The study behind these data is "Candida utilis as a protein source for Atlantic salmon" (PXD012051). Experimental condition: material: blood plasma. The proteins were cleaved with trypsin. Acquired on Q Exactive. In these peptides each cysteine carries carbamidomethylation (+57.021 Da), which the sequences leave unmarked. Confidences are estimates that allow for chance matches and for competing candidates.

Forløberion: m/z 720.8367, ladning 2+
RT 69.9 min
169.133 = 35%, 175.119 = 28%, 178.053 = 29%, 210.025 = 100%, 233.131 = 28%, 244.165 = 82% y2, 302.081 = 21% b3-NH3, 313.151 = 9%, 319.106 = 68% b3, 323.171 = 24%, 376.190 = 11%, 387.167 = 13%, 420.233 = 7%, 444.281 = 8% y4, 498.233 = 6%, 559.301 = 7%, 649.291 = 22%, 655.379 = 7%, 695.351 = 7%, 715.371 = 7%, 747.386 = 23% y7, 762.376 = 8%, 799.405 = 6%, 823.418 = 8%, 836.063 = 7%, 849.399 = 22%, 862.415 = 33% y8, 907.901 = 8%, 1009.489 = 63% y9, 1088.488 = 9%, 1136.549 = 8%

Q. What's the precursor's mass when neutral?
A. The m/z less the proton mass (1.00728), all multiplied by 2, is 1439.659 Da.

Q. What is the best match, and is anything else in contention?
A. GNM(ox)IFDSTDSLPK, probability 99%

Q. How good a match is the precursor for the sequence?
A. The expected m/z is 720.8374, making the error -1.0 ppm.

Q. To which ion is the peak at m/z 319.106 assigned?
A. The peak at m/z 319.106 is the ion b3, which here means the first 3 residues (GNM), charge 1+.

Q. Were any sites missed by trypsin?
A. The peptide contains none.

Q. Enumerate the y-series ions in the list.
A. y2, y4, y7, y8 and y9.